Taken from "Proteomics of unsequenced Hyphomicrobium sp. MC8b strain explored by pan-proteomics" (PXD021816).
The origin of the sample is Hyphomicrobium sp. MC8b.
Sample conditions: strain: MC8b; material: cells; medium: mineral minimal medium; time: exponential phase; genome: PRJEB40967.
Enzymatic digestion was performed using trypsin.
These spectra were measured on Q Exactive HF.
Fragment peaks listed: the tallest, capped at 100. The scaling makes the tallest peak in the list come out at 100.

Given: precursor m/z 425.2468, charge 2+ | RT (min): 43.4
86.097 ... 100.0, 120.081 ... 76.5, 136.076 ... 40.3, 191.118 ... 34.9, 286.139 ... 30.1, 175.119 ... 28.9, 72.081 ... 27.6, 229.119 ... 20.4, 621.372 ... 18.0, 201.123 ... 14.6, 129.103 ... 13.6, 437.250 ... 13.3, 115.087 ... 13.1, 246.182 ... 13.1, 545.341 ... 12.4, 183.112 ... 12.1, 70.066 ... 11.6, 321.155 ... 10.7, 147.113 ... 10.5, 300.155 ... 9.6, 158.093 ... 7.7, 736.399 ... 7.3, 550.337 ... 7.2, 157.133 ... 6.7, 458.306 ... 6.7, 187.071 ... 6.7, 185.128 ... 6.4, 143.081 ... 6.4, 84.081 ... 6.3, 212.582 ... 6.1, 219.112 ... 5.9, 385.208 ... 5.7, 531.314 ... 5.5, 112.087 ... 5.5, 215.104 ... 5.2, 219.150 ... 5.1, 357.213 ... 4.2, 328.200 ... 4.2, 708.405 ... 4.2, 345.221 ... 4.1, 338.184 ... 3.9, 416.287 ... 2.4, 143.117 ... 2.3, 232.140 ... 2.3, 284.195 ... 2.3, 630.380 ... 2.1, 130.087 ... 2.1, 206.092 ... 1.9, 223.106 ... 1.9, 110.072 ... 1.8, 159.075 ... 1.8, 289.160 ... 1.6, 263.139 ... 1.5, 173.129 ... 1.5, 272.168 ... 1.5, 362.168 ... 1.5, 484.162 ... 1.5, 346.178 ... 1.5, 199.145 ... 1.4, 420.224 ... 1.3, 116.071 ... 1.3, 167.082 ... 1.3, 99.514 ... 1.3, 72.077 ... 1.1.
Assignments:
mz,ion
72.081,V immonium
86.097,L/I immonium
112.087,R-NH3 immonium
136.076,Y immonium
157.133,internal-AL-CO
158.093,y1-NH3
159.075,internal-DA-CO
175.119,y1
185.128,internal-AL
187.071,internal-DA
201.123,a2
229.119,b2
263.139,internal-VY
284.195,internal-ALV
300.155,b3
321.155,y2-NH3
338.184,y2
420.224,y3-NH3
437.250,y3
550.337,y4
621.372,y5
736.399,y6
Possible peptides: {"LDALVYR": "99%"}
Modified residues: none
Theoretical neutral mass: 848.4756 Da
Error: +4.0 ppm
Explained intensity: 51%
Cleavages seen: 6 of 6
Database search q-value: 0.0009
Measured neutral mass: 848.479 Da
Order not shown by the fragments: none